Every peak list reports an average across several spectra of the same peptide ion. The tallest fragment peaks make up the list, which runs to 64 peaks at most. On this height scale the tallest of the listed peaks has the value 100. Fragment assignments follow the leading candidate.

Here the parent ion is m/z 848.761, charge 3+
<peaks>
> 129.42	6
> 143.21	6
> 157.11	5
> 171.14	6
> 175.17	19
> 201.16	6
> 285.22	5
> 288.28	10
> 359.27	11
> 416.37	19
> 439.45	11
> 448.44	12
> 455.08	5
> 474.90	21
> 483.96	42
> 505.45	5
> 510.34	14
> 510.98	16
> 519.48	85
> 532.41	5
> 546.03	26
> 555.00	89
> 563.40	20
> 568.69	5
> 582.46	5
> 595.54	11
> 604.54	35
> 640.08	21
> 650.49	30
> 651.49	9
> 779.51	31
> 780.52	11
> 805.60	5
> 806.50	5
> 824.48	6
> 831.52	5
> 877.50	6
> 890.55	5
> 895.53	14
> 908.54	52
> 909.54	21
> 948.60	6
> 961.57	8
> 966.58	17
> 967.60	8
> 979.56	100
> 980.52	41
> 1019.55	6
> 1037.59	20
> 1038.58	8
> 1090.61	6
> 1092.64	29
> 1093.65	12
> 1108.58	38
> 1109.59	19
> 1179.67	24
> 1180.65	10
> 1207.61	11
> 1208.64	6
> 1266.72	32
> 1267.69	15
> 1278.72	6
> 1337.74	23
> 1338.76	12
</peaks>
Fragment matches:
175.17: y1
288.28: y2
359.27: y3
416.37: y4
563.40: y5
650.49: y6
779.51: y7
908.54: y8
455.08: y8++
979.56: y9
1092.64: y10
1179.67: y11
1266.72: y12
1337.74: y13
824.48: b7
895.53: b8
448.44: b8++
966.58: b9
483.96: b9++
1037.59: b10
519.48: b10++
1108.58: b11
555.00: b11++
1207.61: b12
604.54: b12++
1278.72: b13
640.08: b13++
157.11: y1-H2O
890.55: y8-H2O
961.57: y9-H2O
806.50: b7-H2O
877.50: b8-H2O
1019.55: b10-H2O
1090.61: b11-H2O
595.54: b12-H2O++ or b5
651.49: y6 isotope
780.52: y7 isotope
909.54: y8 isotope
967.60: b9 isotope
980.52: y9 isotope
1038.58: b10 isotope
1109.59: b11 isotope
1180.65: y11 isotope
1208.64: b12 isotope
1267.69: y12 isotope
1338.76: y13 isotope
What it could be:
  ELSHQTQAAAAVASSIAEESFGAIR (99%)
Mods: none
Formula: C108H174N32O39
Calculated monoisotopic mass: 2543.2616 Da
Intensity explained: 86%
Cleavages seen: 18 of 24
Stretches of unproven order: E1-Q7

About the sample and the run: The analysed material came from Zea mays. Precursor fragmentation: HCD. Fragment masses are of low resolution, good to about 0.5 m/z.